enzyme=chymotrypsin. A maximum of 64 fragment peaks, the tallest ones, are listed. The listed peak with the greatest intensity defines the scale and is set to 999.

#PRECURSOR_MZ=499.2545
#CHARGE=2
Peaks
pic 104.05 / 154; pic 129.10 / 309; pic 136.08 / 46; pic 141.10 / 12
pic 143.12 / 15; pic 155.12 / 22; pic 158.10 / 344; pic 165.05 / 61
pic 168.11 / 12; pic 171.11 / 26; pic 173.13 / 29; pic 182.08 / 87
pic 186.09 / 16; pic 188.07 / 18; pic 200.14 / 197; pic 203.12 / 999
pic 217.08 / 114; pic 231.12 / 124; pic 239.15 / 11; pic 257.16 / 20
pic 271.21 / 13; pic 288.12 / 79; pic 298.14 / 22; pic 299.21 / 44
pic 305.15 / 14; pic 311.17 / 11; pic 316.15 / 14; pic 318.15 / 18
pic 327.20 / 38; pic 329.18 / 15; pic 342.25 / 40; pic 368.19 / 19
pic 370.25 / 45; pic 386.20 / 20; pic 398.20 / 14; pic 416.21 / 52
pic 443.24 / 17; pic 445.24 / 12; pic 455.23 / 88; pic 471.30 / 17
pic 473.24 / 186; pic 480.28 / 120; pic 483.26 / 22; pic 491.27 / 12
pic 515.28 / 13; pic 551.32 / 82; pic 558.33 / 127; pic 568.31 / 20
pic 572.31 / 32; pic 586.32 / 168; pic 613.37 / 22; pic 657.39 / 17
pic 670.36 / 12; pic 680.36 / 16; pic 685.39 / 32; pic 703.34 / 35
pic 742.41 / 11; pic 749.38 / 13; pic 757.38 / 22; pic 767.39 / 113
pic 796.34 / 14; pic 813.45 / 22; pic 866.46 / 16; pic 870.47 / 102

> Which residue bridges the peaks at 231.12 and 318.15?
The two peaks differ by 87.03; this matches serine (S), residue mass 87.03.

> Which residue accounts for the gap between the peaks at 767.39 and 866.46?
Gap of 99.07 observed, consistent with residue mass 99.07 for valine (V).

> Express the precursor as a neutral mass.
996.494 Da, obtained as 2 × (m/z − 1.00728).

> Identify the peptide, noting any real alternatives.
MVSEAKGIY
Probability correct: 99%
Other candidates: none

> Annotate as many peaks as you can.
ion	m/z
y1	182.08
y4	480.28
y5	551.32
y6	680.36
y7	767.39
y8	866.46
b2	231.12
b3	318.15
b7	703.34
y7-H2O	749.38
a2	203.12
internal-GI-CO	143.12
internal-GI	171.11
internal-AK	200.14
internal-SE	217.08
internal-AKG	257.16
internal-SEA	288.12
internal-VSE-H2O	298.14
internal-KGI	299.21
internal-EAK-H2O	311.17
internal-VSE	316.15
internal-EAK	329.18
internal-AKGI	370.25
internal-EAKG	386.20
internal-SEAK	416.21
immonium M	104.05
immonium Y	136.08

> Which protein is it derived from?
Synaptonemal complex protein 4 (syp-4, Q9N5K3), residues 51 to 59.